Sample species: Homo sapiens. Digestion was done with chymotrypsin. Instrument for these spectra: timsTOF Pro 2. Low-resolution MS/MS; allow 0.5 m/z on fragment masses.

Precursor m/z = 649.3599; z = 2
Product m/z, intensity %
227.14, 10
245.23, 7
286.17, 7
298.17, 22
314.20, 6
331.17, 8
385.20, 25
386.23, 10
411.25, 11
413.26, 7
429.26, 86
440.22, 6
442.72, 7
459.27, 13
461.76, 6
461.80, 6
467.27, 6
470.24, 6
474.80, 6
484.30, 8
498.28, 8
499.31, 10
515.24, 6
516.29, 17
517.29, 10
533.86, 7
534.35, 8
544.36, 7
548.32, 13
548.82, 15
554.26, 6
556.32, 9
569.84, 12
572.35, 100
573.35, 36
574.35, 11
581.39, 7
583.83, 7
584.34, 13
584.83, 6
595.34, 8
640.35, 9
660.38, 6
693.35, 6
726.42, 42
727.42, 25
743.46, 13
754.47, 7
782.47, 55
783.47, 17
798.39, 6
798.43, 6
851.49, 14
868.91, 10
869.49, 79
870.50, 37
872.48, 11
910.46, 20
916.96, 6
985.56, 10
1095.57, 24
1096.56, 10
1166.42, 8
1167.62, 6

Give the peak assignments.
{"429.26": "y4", "516.29": "y5 +S", "726.42": "y7 +PI", "459.27": "b4", "572.35": "b5 +L", "782.47": "b7 +PI", "869.49": "b8 +S", "1095.57": "b10 +PE", "548.32": "b10 2+", "314.20": "y3-H2O", "411.25": "y4-H2O", "498.28": "y5-H2O", "554.26": "b5-H2O", "851.49": "b8-H2O", "544.36": "a5", "754.47": "a7", "640.35": "precursor-H2O 2+", "573.35": "b5 isotope", "727.42": "y7 isotope", "783.47": "b7 isotope", "870.50": "b8 isotope", "1096.56": "b10 isotope"}

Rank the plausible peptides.
#1 KC[Carbamidomethyl]GLLPISPEAL | 0.99

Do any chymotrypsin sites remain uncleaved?
The number of missed sites is 1: after L4.

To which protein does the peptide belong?
Alpha-adducin (ADD1, P35611), residues 252 to 263.

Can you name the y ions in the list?
y4, y5 and y7.

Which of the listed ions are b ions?
b4, b5, b7, b8 and b10.